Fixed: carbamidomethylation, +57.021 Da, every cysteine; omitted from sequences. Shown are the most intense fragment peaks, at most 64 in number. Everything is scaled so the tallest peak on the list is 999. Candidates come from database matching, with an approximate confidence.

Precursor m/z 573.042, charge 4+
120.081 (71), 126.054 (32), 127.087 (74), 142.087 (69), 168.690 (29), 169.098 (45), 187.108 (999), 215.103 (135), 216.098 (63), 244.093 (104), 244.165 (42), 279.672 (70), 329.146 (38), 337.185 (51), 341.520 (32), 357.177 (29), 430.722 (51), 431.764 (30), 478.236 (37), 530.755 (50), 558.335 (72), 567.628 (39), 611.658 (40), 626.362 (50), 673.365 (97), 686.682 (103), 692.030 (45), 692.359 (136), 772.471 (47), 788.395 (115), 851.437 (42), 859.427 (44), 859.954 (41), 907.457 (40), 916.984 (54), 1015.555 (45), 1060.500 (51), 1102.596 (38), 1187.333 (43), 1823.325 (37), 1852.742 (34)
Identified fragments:
  187.108 a2+
  692.359 y18+++
  215.103 b2+
  788.395 y7+
  244.093 int(NE)
  673.365 y6+
  558.335 y5+
  120.081 F immonium
  279.672 y5++
  216.098 int(NE-CO)
  1060.500 y10+
  337.185 y6++
  530.755 y10++
  859.427 y8+
  851.437 y15-NH3++
  244.165 y2+
  859.954 y15++
  329.146 b3+
  478.236 y9-H2O++
  357.177 int(NEL)
Suggested sequence: DVNELLRFIESNADN(deam)GRTPK, very likely, 90%
Modifications: deamidation on N15 | Chemical formula: C97H157N29O35 | Calculated monoisotopic mass: 2288.1397 Da | Bonds covered: 9 of 19 | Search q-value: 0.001 | Measured neutral mass: 2288.139 Da | Residues the ladder does not order: D1-V2, E4-L5, L6-E10, S11-N12, G16-T18, P19-K20

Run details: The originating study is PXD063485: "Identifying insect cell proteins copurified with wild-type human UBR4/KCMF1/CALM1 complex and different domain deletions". The sample is from Trichoplusia ni. The sample: strain: High Five cells; material: purified recombinant human UBR4/KCMF1/CALM1 complex with copurified insect proteins; extract: HisTrap affinity and size-exclusion purification. Proteins were proteolysed with trypsin. Mass spectrometer: Orbitrap Exploris 480. Fragmentation method: HCD.